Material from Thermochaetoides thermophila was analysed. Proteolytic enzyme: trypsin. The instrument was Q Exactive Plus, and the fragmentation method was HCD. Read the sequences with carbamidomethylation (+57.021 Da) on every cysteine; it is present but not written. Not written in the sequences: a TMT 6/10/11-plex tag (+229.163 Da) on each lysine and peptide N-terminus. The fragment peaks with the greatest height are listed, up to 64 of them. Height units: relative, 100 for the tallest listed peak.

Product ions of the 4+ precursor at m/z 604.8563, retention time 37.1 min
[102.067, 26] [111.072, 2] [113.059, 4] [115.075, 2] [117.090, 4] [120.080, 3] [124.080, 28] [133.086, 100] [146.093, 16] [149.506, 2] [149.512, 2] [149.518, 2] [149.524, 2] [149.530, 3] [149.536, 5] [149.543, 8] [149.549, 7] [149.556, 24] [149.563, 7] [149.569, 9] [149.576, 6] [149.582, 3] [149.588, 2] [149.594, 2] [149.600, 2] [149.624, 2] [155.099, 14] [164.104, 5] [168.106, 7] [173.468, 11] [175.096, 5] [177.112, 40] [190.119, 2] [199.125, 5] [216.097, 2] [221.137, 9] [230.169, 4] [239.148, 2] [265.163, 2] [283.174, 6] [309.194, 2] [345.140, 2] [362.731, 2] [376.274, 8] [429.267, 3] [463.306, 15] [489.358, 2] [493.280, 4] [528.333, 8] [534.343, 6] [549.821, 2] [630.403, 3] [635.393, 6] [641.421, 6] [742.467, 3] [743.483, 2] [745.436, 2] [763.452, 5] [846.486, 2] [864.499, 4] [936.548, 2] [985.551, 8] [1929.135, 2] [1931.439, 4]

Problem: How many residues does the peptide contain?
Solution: Its length is 19 residues.

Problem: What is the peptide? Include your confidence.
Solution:
1. QAVITNELVEIITGATASK [99%]

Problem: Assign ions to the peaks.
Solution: 230.169 whole tag; 309.194 y4-H2O++; 376.274 y1; 429.267 b2; 463.306 y2; 528.333 b3; 534.343 y3; 635.393 y4; 641.421 b4; 742.467 b5; 745.436 y6-H2O; 763.452 y6; 846.486 y7-H2O; 864.499 y7; 985.551 b7

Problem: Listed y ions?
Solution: y1, y2, y3, y4, y6 and y7.